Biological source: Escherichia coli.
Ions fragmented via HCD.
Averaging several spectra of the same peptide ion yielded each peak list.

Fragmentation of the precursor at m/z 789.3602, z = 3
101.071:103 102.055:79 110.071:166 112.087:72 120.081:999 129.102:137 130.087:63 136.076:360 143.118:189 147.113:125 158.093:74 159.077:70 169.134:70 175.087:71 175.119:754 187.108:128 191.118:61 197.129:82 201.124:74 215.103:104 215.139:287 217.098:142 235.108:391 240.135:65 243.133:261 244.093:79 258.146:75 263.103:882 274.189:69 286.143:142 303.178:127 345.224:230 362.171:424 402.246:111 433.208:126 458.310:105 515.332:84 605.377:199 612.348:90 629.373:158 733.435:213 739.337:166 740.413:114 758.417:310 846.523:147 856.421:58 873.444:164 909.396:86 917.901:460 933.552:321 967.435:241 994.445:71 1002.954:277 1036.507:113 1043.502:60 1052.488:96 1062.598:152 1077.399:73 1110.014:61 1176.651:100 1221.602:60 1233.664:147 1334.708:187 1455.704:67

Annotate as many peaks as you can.
175.12 y1
303.18 y2
402.25 y3
515.33 y4
629.37 y5
758.42 y6
873.44 y7
1036.51 y8
917.90 y16 2+
967.44 y17 2+
1002.95 y18 2+
1052.49 y19 2+
1110.01 y20 2+
263.10 b2
362.17 b3
433.21 b4
158.09 y1-NH3
612.35 y5-NH3
856.42 y7-NH3
909.40 y16-NH3 2+
994.45 y18-NH3 2+
235.11 a2
187.11 internal-DV-CO
215.10 internal-DV
244.09 internal-EN
286.14 internal-DVA
101.07 immonium Q
102.06 immonium E
112.09 immonium R-NH3
120.08 immonium F
136.08 immonium Y

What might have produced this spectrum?
FDVAVGANDAYGQYDENLVQR with a sodium ion in place of a proton (+21.982 Da) (unlocalised), very high, 99%

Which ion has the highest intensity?
The m/z 120.081 peak is immonium F, meaning the immonium ion of phenylalanine.